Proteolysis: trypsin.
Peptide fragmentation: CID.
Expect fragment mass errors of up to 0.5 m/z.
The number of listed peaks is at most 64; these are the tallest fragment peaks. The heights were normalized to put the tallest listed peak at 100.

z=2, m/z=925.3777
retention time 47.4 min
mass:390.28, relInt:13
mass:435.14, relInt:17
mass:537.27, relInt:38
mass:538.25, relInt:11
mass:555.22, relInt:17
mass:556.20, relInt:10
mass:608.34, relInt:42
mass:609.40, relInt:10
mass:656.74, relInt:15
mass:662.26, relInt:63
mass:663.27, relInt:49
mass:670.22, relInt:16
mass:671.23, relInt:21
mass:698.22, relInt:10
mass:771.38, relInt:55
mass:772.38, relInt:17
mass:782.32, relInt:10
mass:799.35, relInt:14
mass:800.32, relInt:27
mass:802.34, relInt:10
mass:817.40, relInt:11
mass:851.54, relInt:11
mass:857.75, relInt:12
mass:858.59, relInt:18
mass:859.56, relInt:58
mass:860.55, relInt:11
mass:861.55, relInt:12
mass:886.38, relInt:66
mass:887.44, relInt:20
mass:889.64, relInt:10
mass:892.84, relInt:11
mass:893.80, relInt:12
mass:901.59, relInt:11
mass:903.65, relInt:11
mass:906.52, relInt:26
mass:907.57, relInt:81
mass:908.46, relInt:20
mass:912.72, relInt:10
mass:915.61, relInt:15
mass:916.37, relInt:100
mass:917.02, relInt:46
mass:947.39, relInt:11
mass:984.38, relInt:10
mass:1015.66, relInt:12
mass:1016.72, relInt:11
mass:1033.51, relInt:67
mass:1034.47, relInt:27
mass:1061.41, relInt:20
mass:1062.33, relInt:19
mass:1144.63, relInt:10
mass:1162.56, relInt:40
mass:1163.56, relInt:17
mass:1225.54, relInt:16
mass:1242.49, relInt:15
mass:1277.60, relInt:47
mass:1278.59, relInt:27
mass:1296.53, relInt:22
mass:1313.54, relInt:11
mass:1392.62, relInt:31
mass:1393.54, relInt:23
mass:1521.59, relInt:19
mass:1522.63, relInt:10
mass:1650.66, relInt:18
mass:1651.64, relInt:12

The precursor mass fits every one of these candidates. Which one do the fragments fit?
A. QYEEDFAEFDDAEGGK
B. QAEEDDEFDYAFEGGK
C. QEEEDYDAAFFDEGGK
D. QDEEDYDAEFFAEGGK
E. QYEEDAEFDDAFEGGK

Option B. The b and y ions that match come to 2 for A, 15 for B, 3 for C, 4 for D and 6 for E.

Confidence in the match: 99%
Assignments: [(390.28, "y4"), (537.27, "y5"), (538.25, "y5 iso1"), (555.22, "b5-18"), (608.34, "y6"), (609.40, "y6 iso1"), (670.22, "b6-18"), (671.23, "b6-17"), (771.38, "y7"), (772.38, "y7 iso1"), (799.35, "b7-18"), (800.32, "b7-17"), (817.40, "b7"), (861.55, "y15^2"), (886.38, "y8"), (887.44, "y8 iso1"), (916.37, "prec-18^2"), (947.39, "b8-17"), (1033.51, "y9"), (1034.47, "y9 iso1"), (1061.41, "b9-18"), (1162.56, "y10"), (1163.56, "y10 iso1"), (1225.54, "b10-17"), (1242.49, "b10"), (1277.60, "y11"), (1278.59, "y11 iso1"), (1296.53, "b11-17"), (1313.54, "b11"), (1392.62, "y12"), (1393.54, "y12 iso1"), (1521.59, "y13"), (1522.63, "y13 iso1"), (1650.66, "y14"), (1651.64, "y14 iso1")]